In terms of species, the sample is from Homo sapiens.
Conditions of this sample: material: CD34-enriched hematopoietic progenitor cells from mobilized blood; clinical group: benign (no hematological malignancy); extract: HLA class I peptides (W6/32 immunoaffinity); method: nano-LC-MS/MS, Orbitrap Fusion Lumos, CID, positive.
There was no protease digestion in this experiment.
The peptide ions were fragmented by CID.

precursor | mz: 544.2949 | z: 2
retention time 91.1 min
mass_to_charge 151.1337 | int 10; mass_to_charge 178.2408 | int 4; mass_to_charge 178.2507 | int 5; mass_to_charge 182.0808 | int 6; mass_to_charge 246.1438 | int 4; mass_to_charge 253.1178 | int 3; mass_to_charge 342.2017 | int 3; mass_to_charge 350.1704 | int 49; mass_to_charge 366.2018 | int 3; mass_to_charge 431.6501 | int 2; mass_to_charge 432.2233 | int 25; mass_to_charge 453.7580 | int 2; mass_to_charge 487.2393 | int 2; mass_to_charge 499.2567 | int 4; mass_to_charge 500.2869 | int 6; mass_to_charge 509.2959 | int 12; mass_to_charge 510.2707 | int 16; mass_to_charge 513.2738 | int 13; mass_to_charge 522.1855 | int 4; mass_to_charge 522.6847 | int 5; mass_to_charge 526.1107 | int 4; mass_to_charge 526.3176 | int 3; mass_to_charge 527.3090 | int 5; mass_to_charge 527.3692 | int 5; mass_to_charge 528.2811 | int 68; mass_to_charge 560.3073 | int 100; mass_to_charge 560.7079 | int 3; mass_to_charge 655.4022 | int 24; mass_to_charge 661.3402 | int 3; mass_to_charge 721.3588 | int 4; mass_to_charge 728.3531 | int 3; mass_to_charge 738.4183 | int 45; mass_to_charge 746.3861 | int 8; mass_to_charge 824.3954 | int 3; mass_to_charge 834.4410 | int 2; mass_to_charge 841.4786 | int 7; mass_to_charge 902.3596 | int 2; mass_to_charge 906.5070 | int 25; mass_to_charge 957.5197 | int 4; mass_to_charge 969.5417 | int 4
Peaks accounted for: 182.08 (y1), 253.12 (y2), 350.17 (y3), 560.31 (y5), 746.39 (y6), 342.20 (b3), 528.28 (b4), 738.42 (b6), 906.51 (b8), 510.27 (b4-H2O), 500.29 (a4)
Best candidate: EVLWPLPAY (almost certain, 99%)
Calculated monoisotopic mass: 1086.5750 Da
Precursor mass error: +0.2 ppm
Explained intensity: 65%
Taxon: Homo sapiens